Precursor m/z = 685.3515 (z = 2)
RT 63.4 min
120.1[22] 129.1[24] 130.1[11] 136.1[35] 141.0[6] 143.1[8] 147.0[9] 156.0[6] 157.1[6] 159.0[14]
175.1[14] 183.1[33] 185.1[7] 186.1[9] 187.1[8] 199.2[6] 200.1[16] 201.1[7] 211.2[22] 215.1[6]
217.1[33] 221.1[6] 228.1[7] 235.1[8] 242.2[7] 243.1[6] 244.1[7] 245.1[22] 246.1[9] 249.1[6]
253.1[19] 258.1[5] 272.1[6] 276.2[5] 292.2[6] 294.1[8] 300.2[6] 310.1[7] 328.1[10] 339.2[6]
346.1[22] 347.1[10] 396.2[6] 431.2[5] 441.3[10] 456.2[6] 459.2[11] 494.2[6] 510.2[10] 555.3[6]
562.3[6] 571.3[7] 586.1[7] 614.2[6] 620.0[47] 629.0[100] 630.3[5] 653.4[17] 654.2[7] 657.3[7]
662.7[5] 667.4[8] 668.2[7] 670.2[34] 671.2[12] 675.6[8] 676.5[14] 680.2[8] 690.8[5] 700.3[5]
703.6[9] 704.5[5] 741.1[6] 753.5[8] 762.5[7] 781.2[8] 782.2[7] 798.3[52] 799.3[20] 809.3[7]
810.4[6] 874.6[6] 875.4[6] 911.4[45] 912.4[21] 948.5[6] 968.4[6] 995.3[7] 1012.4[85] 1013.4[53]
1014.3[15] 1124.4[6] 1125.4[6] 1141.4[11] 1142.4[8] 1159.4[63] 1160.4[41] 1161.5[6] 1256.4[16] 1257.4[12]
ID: IPFTLQC(+57.02)YTAR
Confidence: confident, 99%
Modifications: carbamidomethylation on C7; Elemental formula: C62H96N16O17S; Calculated mass: 1368.6860 Da; Protein: Uncharacterized protein (A0A913XD70); Residues: 475-485; Measured neutral mass: 1368.688 Da
Identified fragments: 629.0 -> y10^2, 1012.4 -> y8, 1159.4 -> y9, 1013.4 -> y8 13C, 798.3 -> y6, 911.4 -> y7, 1160.4 -> y9 13C, 136.1 -> immonium Y, 670.2 -> y5, 183.1 -> a2, 211.2 -> b2, 120.1 -> immonium F, 912.4 -> y7 13C, 799.3 -> y6 13C, 1256.4 -> y10, 175.1 -> y1, 676.5 -> prec-18^2, 671.2 -> y5 13C, 1257.4 -> y10 13C, 459.2 -> b4, 1141.4 -> y9-18, 347.1 -> y3, 510.2 -> y4, 441.3 -> b4-18, 246.1 -> y2, 1142.4 -> y9-18 13C, 781.2 -> y6-17, 228.1 -> y2-18, 1124.4 -> b9, 157.1 -> y1-18, 456.2 -> y7^2, 431.2 -> a4, 700.3 -> b6

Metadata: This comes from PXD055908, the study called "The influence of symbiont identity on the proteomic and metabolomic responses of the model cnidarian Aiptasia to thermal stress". The specimen is from Exaiptasia diaphana. Recorded for this sample: material: host tissue fraction (symbionts removed). Protein cleavage by trypsin. The mass spectrometer used was Orbitrap Fusion Lumos, with HCD as the fragmentation method. Fragment masses are of low resolution, good to about 0.5 m/z.